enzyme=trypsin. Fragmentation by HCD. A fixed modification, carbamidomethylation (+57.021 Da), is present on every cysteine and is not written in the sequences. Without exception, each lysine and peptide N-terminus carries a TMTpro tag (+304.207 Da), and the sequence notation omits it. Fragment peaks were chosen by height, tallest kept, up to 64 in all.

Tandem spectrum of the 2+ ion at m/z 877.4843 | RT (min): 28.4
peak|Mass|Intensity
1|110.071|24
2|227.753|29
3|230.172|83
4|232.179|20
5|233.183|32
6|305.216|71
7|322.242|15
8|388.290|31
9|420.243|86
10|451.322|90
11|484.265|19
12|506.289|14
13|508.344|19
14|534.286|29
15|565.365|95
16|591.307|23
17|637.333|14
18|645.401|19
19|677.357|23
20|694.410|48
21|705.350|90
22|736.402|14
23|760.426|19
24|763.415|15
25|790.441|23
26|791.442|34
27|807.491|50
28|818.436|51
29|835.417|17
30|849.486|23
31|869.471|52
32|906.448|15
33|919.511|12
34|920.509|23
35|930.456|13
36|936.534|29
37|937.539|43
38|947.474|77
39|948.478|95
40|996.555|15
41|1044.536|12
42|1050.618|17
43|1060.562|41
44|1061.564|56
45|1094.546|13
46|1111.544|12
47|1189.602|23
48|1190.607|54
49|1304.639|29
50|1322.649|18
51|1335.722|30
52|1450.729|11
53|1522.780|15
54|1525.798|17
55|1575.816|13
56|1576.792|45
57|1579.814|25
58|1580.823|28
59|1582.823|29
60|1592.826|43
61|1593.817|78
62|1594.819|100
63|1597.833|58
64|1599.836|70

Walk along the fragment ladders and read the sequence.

From precursor m/z 877.4843 and charge 2+, the neutral mass comes to 1752.954 Da.

y ions, from the C-terminus, starting at water plus a proton (19.018):
y1 451.322: +432.304 = K(+304.21)
y2 565.365: +114.043 = N
y3 694.410: +129.045 = E
y4 807.491: +113.081 = L/I
y5 936.534: +129.043 = E
Mass difference, last y ion to MH+: 817.43 = a stretch of undetermined residues

Stepping through the b ions from the N-terminus, beginning from a proton (1.007):
b1 420.243: +419.236 = D with the terminal +304.21
b2 534.286: +114.043 = N
b3 591.307: +57.021 = G
b4 705.350: +114.043 = N
b5 818.436: +113.086 = L/I
b6 947.474: +129.038 = E
b7 1060.562: +113.088 = L/I
b8 1189.602: +129.040 = E
End of the b ladder to MH+ - H2O: 546.35 = tentatively K(+304.21) + N, order unknown

Answer: the peptide is DNGNIELENK, with calculated mass 1752.950 Da. Note that the steps do not separate L from I.

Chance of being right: 99%
Peak assignments: 565.365 [y2], 451.322 [y1], 705.350 [b4], 420.243 [b1], 947.474 [b6], 305.216 [tag ion], 818.436 [b5], 807.491 [y4], 694.410 [y3], 1060.562 [b7], 534.286 [b2], 936.534 [y5], 591.307 [b3], 1189.602 [b8], 677.357 [a4], 790.441 [a5], 506.289 [a2], 930.456 [b6-17], 919.511 [y5-17]